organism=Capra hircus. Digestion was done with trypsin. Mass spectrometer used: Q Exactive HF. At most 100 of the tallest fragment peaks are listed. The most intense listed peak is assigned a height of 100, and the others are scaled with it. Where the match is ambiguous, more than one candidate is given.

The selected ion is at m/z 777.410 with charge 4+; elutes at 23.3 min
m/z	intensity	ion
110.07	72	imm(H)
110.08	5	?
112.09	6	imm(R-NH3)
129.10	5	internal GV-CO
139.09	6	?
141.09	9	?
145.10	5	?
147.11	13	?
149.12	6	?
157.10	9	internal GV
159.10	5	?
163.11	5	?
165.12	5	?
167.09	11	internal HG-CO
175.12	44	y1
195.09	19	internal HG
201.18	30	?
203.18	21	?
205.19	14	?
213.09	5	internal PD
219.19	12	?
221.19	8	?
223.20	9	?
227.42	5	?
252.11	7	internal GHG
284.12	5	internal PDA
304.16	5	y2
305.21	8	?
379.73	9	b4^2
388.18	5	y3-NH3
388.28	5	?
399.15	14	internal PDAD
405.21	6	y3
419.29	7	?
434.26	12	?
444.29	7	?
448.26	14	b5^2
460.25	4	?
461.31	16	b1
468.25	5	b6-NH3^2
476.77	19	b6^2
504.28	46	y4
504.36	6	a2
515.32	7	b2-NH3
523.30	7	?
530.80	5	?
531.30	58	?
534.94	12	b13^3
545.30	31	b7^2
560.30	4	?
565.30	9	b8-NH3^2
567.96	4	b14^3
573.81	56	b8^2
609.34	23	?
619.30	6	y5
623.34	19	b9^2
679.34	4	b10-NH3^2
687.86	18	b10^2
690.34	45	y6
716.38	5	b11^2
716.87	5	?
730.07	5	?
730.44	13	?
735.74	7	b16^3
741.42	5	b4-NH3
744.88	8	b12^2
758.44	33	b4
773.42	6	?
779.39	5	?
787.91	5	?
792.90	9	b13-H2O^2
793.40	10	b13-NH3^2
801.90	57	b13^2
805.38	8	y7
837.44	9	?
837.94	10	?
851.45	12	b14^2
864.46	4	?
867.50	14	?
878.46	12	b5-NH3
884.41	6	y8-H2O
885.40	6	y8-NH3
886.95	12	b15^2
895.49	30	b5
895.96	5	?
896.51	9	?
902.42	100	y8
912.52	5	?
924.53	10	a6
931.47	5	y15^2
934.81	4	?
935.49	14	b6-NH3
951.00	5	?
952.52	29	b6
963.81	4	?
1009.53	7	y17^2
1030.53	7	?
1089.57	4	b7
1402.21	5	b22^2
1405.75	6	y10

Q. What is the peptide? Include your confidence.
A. [+304.2054]-RAPEHGHGVEGGNVAK[+304.2054]PDADVTER [near certain]

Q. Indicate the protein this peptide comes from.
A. Hemopexin (A0A8C2RCD5), residues 28 to 51; it is shared, with other genes numbering 1.